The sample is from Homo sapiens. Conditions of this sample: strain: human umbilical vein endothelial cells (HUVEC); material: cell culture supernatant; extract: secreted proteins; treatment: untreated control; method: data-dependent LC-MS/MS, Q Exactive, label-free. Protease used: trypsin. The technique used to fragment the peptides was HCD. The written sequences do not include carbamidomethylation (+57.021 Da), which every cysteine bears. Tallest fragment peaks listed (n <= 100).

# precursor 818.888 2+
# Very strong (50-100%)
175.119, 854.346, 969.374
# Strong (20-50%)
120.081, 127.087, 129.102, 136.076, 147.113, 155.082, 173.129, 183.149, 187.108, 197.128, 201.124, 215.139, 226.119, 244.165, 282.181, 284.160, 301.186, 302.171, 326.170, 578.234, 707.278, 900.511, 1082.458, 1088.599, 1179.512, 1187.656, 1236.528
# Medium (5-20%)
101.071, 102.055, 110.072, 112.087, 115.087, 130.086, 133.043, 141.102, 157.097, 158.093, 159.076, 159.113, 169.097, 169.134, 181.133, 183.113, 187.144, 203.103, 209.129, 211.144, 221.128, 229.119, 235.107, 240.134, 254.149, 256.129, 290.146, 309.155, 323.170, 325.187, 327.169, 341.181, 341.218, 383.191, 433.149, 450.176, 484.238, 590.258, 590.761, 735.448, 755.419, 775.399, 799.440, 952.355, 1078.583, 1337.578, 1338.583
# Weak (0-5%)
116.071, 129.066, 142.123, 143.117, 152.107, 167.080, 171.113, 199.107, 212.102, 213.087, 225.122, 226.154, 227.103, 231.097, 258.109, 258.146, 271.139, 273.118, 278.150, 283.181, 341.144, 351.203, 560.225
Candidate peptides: {"VSLTGPLDFEQCDR": "high"}
Theoretical neutral mass: 1635.7563 Da
Intensity explained: 67%
Backbone bonds with an ion: 12 of 13
Organism: Homo sapiens
Measured neutral mass: 1635.761 Da
Assignments: y_1 at 175.119, y_2 at 290.146, y_3 at 450.176, y_4 at 578.234, y_5 at 707.278, y_6 at 854.346, y_7 at 969.374, y_8 at 1082.458, y_9 at 1179.512, y_9++ at 590.258, y_10 at 1236.528, y_11 at 1337.578, b_2 at 187.108, y_1-NH3 at 158.093, y_2-NH3 at 273.118, y_3-NH3 at 433.149, y_4-H2O at 560.225, y_7-NH3 at 952.355, b_2-H2O at 169.097, b_3-H2O at 282.181, a_2 at 159.113, GP-CO internal at 127.087, GP internal at 155.082, TG internal at 159.076, SL-CO internal at 173.129, SL-H2O internal at 183.113, PL-CO internal at 183.149, LT-CO internal at 187.144, LT-H2O internal at 197.128, SL internal at 201.124, PL internal at 211.144, LT internal at 215.139, LD internal at 229.119, TGP internal at 256.129, EQ internal at 258.109, SLT-H2O internal at 284.160, SLT internal at 302.171, PLD internal at 326.170, GPLD internal at 383.191, Imm-Q at 101.071, Imm-E at 102.055, Imm-R-NH3 at 112.087, Imm-F at 120.081, Imm-C(cam) at 133.043, y_9++ M+1 at 590.761, y_11 M+1 at 1338.583